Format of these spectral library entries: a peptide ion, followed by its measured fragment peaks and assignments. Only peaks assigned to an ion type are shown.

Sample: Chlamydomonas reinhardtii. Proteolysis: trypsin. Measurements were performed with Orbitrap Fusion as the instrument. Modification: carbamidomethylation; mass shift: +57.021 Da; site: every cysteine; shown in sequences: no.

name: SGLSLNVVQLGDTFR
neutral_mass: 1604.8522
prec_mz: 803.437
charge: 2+
productMz: [327.167, 345.176, 423.233, 595.285, 708.365, 836.424, 935.489, 1034.564, 1148.607]
int: [14, 12, 42, 37, 39, 49, 100, 20, 79]
ion: ["b4-H2O", "b4", "y3", "y5", "y6", "y7", "y8", "y9", "y10"]
Match confidence: very strong, 99%

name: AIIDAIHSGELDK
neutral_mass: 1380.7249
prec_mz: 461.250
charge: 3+
productMz: [110.071, 129.102, 130.086, 147.113, 157.133, 159.076, 179.107, 185.128, 187.071, 201.123, 225.097, 229.118, 251.148, 262.139, 300.155, 322.187, 375.225, 384.188, 393.193, 411.164, 437.216, 449.735, 485.252, 533.762, 542.766, 561.287, 590.301, 599.306, 648.318, 785.376, 898.455, 969.494, 1084.520]
int: [22, 15, 13, 19, 100, 2, 2, 19, 3, 8, 2, 28, 2, 11, 26, 2, 4, 6, 19, 2, 3, 2, 6, 6, 16, 11, 2, 6, 29, 33, 7, 3, 8]
ion: ["immonium H", "y1-H2O", "y1-NH3", "y1", "a2", "int DA-CO", "y3-H2O 2+", "b2", "int DA", "int ID-CO", "int HS", "int ID", "int IH", "y2", "int IDA", "int AIH", "y3", "y7-H2O 2+", "y7 2+", "int HSGE", "int DAIH", "y8 2+", "y9 2+", "y10-H2O 2+", "y10 2+", "y5", "y11-H2O 2+", "y11 2+", "y6", "y7", "y8", "y9", "y10"]
Match confidence: very strong, 99%